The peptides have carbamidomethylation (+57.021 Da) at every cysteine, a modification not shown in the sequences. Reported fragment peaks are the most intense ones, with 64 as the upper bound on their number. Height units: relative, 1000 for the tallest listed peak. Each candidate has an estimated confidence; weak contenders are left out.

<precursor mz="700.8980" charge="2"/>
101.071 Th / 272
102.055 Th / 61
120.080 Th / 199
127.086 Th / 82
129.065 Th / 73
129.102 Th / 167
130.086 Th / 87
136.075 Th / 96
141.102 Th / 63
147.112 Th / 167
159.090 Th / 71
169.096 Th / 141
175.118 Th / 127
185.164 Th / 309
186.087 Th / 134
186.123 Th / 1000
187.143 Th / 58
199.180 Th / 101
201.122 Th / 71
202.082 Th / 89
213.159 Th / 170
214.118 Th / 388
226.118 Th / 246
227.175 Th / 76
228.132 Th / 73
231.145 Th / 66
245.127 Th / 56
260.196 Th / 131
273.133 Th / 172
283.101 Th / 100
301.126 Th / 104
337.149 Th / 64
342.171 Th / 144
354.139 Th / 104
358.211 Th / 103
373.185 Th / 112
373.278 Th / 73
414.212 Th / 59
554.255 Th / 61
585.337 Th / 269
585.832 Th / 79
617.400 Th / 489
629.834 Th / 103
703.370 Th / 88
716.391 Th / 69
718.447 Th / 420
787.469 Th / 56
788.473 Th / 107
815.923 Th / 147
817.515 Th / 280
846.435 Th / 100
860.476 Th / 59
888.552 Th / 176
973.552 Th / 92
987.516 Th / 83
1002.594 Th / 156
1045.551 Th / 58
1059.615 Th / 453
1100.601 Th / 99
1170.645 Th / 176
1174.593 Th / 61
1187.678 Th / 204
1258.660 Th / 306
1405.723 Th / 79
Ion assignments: 147.112 y1 | 260.196 y2 | 373.278 y3 | 617.400 y5 | 718.447 y6 | 817.515 y7 | 888.552 y8 | 1002.594 y9 | 1059.615 y10 | 1187.678 y11 | 214.118 b2 | 129.102 y1-H2O | 130.086 y1-NH3 | 1170.645 y11-NH3 | 585.337 y11-H2O^2 | 585.832 y11-NH3^2 | 186.123 a2 | 186.087 int QG | 199.180 int LL-CO | 201.122 int VT | 227.175 int LL | 228.132 int VQ | 245.127 int PF | 358.211 int PFL | 101.071 Q immonium | 120.080 F immonium
Best hit: NVQGNAVTPFLLK
Match confidence: almost certain, 99%
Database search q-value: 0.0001
Observed mass: 1399.781 Da
Residues the ladder does not order: N1-V2, P9-F10

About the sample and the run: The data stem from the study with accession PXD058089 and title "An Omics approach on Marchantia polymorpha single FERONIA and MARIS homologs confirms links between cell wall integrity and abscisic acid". Sample: Marchantia polymorpha. The sample: run type: fraction series; material: thallus with rhizoids; pooled conditions: Tak-1, Tak-2, Mpfer-1, Mpmri-1; extract: strong cation exchange fractionation; fraction: SCX fraction 7. The sample was digested using trypsin. Instrument: Q Exactive Plus, HCD.